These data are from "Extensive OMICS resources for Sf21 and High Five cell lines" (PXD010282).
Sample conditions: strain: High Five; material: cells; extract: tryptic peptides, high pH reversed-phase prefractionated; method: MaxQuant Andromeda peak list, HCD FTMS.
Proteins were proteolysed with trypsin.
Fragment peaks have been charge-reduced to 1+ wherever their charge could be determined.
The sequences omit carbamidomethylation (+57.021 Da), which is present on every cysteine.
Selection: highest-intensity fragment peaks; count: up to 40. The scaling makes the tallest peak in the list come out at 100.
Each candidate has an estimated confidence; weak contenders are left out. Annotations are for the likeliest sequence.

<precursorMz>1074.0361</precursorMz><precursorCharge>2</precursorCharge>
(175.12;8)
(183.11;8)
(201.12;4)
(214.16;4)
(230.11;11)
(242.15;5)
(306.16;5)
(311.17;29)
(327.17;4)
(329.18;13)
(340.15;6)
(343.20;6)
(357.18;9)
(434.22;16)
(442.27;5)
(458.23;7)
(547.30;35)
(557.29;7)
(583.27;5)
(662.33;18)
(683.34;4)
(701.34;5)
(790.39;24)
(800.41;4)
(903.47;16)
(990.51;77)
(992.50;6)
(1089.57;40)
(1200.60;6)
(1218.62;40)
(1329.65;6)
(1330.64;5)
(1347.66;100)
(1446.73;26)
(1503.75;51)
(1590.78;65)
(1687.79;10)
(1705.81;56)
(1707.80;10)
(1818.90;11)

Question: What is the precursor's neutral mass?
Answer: 2146.058 Da = 2 × (m/z − 1.00728).

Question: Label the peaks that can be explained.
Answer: 175.12 y1+ +R, 306.16 y2+ +M, 434.22 y3+ +Q, 547.30 y4+ +I, 662.33 y5+ +D, 790.39 y6+ +Q, 903.47 y7+ +L, 990.51 y8+ +S, 1089.57 y9+ +V, 1218.62 y10+ +E, 1347.66 y11+ +E, 1446.73 y12+ +V, 1503.75 y13+ +G, 1590.78 y14+ +S, 1705.81 y15+ +D, 1818.90 y16+ +L, 201.12 b2+ +VT, 329.18 b3+ +Q, 442.27 b4+ +L, 557.29 b5+ +D, 701.34 b7+ +SG, 800.41 b8+ +V, 1200.60 y10-H2O+, 1329.65 y11-H2O+, 1330.64 y11-NH3+, 1687.79 y15-H2O+, 183.11 b2-H2O+, 311.17 b3-H2O+, 683.34 b7-H2O+, 214.16 int. QL-CO, 230.11 int. TQ, 242.15 int. QL, 343.20 int. TQL, 357.18 int. QLD, 458.23 int. TQLD

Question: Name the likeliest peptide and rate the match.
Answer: VTQLDSGVEEVSLQDIQMR - 99%

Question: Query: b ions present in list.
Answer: b2, b3, b4, b5, b7 and b8.